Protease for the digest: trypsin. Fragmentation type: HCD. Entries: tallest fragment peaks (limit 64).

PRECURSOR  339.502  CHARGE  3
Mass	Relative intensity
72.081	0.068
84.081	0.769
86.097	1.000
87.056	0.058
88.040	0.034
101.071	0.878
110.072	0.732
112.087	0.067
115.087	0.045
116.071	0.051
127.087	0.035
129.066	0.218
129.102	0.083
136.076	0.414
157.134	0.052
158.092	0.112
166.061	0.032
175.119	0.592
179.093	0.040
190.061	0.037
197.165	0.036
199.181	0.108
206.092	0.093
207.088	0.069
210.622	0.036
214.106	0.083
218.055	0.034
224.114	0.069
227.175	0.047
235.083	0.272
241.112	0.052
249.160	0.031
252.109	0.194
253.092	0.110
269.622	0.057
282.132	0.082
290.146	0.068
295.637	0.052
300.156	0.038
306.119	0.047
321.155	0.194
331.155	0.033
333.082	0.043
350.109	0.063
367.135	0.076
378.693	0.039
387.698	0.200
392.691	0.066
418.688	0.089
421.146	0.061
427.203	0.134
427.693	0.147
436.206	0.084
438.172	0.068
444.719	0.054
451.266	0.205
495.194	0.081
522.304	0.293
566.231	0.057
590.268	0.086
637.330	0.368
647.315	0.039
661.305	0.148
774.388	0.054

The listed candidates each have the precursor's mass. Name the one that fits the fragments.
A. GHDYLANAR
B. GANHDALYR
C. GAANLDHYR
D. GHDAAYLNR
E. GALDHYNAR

Candidate B, GANHDALYR. Per candidate, the matched b and y ions number 1 for A, 10 for B, 5 for C, 1 for D and 3 for E.

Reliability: 99%
Assigned peaks: 86.097 [imm. L/I], 101.071 [a2], 110.072 [imm. H], 175.119 [y1], 136.076 [imm. Y], 637.330 [y5], 522.304 [y4], 129.066 [b2], 451.266 [y3], 387.698 [y6++], 252.109 [internal NH], 321.155 [y2-NH3], 661.305 [b7-H2O], 158.092 [y1-NH3], 253.092 [internal HD], 436.206 [y7-NH3++], 495.194 [b5], 367.135 [internal NHD], 224.114 [internal NH-CO], 438.172 [internal ANHD], 112.087 [imm. R-NH3], 87.056 [imm. N], 566.231 [b6], 774.388 [y6], 444.719 [y7++], 378.693 [y6-H2O++], 300.156 [internal DAL], 88.040 [imm. D], 331.155 [b7-H2O++]